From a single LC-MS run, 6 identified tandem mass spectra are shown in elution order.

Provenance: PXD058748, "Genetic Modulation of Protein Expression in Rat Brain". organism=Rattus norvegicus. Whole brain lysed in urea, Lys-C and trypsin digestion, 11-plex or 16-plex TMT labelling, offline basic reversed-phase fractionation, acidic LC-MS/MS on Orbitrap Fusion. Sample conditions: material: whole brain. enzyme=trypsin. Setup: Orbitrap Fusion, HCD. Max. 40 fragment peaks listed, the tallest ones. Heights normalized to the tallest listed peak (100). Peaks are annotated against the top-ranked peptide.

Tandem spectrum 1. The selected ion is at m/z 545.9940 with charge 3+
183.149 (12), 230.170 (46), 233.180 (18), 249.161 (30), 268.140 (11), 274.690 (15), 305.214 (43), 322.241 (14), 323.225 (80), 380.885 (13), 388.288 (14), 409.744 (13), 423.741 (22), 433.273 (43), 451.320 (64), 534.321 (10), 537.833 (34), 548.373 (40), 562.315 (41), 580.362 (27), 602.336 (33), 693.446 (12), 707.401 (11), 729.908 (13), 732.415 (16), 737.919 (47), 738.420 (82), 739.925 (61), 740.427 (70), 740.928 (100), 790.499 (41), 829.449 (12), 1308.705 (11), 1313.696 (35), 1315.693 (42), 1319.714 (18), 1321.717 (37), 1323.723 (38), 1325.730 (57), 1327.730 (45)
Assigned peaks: 451.32: y(1) +K[TMTpro]; 580.36: y(2) +E; 693.45: y(3) +L; 790.50: y(4) +P; 537.83: y(6)^2 +QR; 433.27: b(1) +[TMTpro]-Q; 562.32: b(2) +E; 423.74: b(4)^2 +QR; 829.45: b(4)-17; 534.32: a(2); 305.21: tag ion
Assignment: [TMTpro]-QEQRPLEK[TMTpro]
Chance of being right: 0.99

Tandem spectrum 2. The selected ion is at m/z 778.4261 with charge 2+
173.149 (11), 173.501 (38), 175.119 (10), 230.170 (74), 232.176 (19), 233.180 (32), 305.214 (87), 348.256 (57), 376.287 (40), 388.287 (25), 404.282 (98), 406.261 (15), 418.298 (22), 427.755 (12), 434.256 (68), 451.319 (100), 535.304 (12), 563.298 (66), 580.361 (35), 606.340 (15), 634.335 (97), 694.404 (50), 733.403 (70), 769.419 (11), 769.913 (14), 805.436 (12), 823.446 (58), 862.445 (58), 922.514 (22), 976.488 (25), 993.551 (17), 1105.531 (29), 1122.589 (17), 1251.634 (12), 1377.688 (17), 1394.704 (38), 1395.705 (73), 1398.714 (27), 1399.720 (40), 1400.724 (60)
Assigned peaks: 451.32: y(1) +K[TMTpro]; 580.36: y(2) +E; 694.40: y(3) +N; 823.45: y(4) +E; 922.51: y(5) +V; 993.55: y(6) +A; 1122.59: y(7) +E; 434.26: b(1) +[TMTpro]-E; 563.30: b(2) +E; 634.34: b(3) +A; 733.40: b(4) +V; 862.45: b(5) +E; 976.49: b(6) +N; 1105.53: b(7) +E; 805.44: y(4)-18; 406.26: a(1); 535.30: a(2); 606.34: a(3); 769.42: prec-18^2; 769.91: prec-17^2; 305.21: tag ion
Assignment: [TMTpro]-EEAVENEK[TMTpro]
Chance of being right: 0.99

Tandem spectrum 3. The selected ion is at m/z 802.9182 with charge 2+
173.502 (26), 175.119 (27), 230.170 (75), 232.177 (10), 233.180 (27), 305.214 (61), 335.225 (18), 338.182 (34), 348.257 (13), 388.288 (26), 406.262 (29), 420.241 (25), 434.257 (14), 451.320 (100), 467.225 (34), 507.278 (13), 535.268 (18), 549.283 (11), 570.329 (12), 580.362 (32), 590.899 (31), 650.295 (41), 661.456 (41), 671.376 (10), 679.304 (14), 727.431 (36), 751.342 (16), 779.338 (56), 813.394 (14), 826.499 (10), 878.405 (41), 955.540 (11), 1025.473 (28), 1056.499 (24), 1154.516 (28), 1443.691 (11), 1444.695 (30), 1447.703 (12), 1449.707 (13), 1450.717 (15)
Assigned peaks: 451.32: y(1) +K[TMTpro]; 580.36: y(2) +E; 727.43: y(3) +F; 826.50: y(4) +V; 955.54: y(5) +E; 420.24: b(1) +[TMTpro]-D; 535.27: b(2) +D; 650.30: b(3) +D; 779.34: b(4) +E; 878.41: b(5) +V; 1025.47: b(6) +F; 1154.52: b(7) +E; 507.28: a(2); 751.34: a(4); 305.21: tag ion
Assignment: [TMTpro]-DDDEVFEK[TMTpro]
Chance of being right: 0.99
Probable second peptide in the scan: [TMTpro]-EDYTIPDEYR, charge 2, m/z 802.89; its peaks: 175.12: y(1); 338.18: y(2); 467.23: y(3); 549.28: b(2); 679.30: y(5); 813.39: b(4); 1056.50: y(8)

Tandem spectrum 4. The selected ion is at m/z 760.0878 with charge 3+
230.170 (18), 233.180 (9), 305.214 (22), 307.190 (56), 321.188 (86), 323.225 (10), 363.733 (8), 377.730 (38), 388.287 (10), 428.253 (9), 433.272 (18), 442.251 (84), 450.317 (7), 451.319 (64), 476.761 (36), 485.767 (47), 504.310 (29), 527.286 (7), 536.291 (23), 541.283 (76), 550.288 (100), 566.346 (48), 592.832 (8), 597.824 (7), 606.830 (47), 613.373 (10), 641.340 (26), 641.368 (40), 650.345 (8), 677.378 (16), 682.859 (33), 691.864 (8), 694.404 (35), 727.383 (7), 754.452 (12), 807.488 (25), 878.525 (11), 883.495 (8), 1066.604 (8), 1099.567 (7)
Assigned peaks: 451.32: y(1) +K[TMTpro]; 566.35: y(2) +D; 694.40: y(3) +Q; 807.49: y(4) +L; 878.53: y(5) +A; 1066.60: y(7) +ST; 433.27: b(1) +[TMTpro]-Q; 504.31: b(2) +A; 641.37: b(3) +H; 321.19: b(3)^2; 754.45: b(4) +L; 377.73: b(4)^2; 883.50: b(5) +E; 442.25: b(5)^2; 485.77: b(6)^2 +S; 1099.57: b(7) +E; 550.29: b(7)^2; 606.83: b(8)^2 +L; 650.35: b(9)^2 +S; 677.38: y(3)-17; 476.76: b(6)-18^2; 541.28: b(7)-18^2; 597.82: b(8)-18^2; 641.34: b(9)-18^2; 691.86: b(10)-18^2; 727.38: b(11)-18^2; 613.37: a(3); 305.21: tag ion
Assignment: [TMTpro]-QAHLESELSTALQDK[TMTpro]
Chance of being right: 0.99

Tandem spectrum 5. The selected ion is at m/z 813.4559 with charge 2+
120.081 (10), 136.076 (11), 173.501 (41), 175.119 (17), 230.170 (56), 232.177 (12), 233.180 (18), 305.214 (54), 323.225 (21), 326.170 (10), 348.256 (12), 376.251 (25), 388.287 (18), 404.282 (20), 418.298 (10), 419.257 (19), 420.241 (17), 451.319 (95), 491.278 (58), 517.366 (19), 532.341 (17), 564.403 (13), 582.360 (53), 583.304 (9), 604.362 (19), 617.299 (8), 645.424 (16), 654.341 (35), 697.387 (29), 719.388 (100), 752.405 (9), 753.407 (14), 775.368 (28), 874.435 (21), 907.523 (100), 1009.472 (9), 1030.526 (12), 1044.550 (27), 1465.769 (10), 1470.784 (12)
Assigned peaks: 451.32: y(1) +K[TMTpro]; 582.36: y(2) +M; 697.39: y(3) +D; 907.52: y(5) +PL; 376.25: b(1) +[TMTpro]-A; 491.28: b(2) +D; 604.36: b(3) +L; 719.39: b(4) +D; 1044.55: b(7) +PLD; 348.26: a(1); 326.17: int LDP; 305.21: tag ion
Assignment: [TMTpro]-ADLDPLDMK[TMTpro]
Chance of being right: 0.99

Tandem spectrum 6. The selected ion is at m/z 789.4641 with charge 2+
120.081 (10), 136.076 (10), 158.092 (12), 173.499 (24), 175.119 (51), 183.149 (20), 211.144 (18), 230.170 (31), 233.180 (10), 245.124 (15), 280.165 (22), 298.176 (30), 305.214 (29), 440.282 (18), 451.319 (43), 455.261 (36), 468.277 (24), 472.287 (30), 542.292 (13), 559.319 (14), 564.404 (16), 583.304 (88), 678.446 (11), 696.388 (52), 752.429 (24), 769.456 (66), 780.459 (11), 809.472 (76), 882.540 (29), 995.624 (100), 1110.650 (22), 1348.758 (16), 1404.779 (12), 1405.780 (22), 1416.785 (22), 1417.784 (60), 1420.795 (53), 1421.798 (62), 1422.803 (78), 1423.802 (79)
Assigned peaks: 175.12: y(1) +R; 472.29: y(4) +PLS; 559.32: y(5) +S; 280.17: y(5)^2; 769.46: y(7) +PL; 882.54: y(8) +L; 995.62: y(9) +I; 1110.65: y(10) +D; 468.28: b(1) +[TMTpro]-Y; 583.30: b(2) +D; 696.39: b(3) +I; 809.47: b(4) +L; 158.09: y(1)-17; 245.12: y(2)-17; 455.26: y(4)-17; 542.29: y(5)-17; 752.43: y(7)-17; 440.28: a(1); 780.46: prec-18^2; 183.15: int LP-28; 211.14: int LP; 298.18: int PLS; 136.08: immonium Y; 305.21: tag ion
Assignment: [TMTpro]-YDILPLSPLSR
Chance of being right: 0.99